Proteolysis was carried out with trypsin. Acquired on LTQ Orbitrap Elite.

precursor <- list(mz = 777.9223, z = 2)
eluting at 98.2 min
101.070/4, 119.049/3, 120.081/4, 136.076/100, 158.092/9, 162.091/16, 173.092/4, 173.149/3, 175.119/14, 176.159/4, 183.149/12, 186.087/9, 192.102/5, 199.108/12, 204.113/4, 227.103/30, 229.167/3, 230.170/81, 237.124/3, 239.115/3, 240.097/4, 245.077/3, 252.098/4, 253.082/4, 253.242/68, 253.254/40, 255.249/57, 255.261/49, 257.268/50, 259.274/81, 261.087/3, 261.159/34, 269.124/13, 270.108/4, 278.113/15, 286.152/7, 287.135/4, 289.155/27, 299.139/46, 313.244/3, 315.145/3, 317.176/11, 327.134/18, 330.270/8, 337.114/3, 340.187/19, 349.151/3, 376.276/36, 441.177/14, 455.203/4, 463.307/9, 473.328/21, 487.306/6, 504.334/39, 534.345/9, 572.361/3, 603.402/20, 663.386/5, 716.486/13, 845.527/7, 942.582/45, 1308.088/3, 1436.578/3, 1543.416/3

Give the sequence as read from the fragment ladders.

At charge 2+, a precursor m/z of 777.9223 gives a neutral mass of 1553.830 Da.

We read the y series from the C-terminus, starting from water plus a proton (19.018):
y1 376.276: +357.258 = K(+229.16)
y2 504.334: +128.058 = Q
y3 603.402: +99.068 = V
y4 716.486: +113.084 = L/I
y5 845.527: +129.041 = E
y6 942.582: +97.055 = P
From the last y ion to the whole peptide (MH+): 612.26 = unidentified residues

b fragments, read from the N-terminus, starting with one proton (1.007):
b2 327.134: +326.127 = maybe Y + Y
b3 441.177: +114.043 = N

Joining the ladders at b 441.177 and y 942.582: 172.09 = a gap that may be A + T (this step gives no order)

What the steps support is [326.127]N[172.09]PELVQK[TMT6plex]; they leave the rest open. L = Leu or Ile.

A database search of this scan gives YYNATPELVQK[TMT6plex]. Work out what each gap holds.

326.127: YY, 326.127 by calculation
172.09: AT, 172.085 by calculation
Whole peptide: calculated 1553.829 Da, measured 1553.830.

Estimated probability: 0.99
Fragment ions: 101.070 is imm(Q); 136.076 is imm(Y); 230.170 is whole tag; 269.124 is internal NAT-H2O; 287.135 is internal NAT; 299.139 is a2; 327.134 is b2; 340.187 is internal PEL; 349.151 is internal YNA; 376.276 is y1; 441.177 is b3; 487.306 is y2-NH3; 504.334 is y2; 603.402 is y3; 716.486 is y4; 845.527 is y5; 942.582 is y6